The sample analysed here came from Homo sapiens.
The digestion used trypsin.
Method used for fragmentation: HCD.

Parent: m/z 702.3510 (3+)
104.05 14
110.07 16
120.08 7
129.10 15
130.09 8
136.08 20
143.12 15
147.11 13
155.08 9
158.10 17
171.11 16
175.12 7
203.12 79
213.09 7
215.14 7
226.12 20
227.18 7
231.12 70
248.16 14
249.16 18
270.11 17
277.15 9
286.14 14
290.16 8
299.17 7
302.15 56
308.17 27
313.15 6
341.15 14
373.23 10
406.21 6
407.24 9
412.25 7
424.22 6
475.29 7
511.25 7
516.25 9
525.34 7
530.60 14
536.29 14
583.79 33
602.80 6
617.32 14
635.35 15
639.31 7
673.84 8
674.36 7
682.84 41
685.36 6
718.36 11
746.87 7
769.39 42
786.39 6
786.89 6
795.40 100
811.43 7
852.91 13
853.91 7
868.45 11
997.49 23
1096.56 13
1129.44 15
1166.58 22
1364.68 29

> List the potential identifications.
MVAVDPGAPTPEEHAQGAVTK - almost certain

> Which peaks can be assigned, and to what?
m/z 147.11: y1
m/z 248.16: y2
m/z 475.29: y5
m/z 1166.58: y11
m/z 583.79: y11++
m/z 1364.68: y13
m/z 682.84: y13++
m/z 718.36: y14++
m/z 746.87: y15++
m/z 795.40: y16++
m/z 852.91: y17++
m/z 231.12: b2
m/z 302.15: b3
m/z 516.25: b5
m/z 129.10: y1-H2O
m/z 130.09: y1-NH3
m/z 673.84: y13-H2O++
m/z 786.39: y16-H2O++
m/z 786.89: y16-NH3++
m/z 203.12: a2
m/z 143.12: internal VA-CO
m/z 155.08: internal PG
m/z 171.11: internal VA
m/z 213.09: internal DP
m/z 226.12: internal PGA
m/z 270.11: internal DPG
m/z 286.14: internal AVD
m/z 341.15: internal DPGA
m/z 424.22: internal PGAPT
m/z 104.05: imm(M)
m/z 110.07: imm(H)

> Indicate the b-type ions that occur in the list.
b2, b3 and b5.

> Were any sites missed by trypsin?
Count: 0.

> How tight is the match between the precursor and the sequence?
We calculate m/z 702.3492, so the error is +2.5 ppm.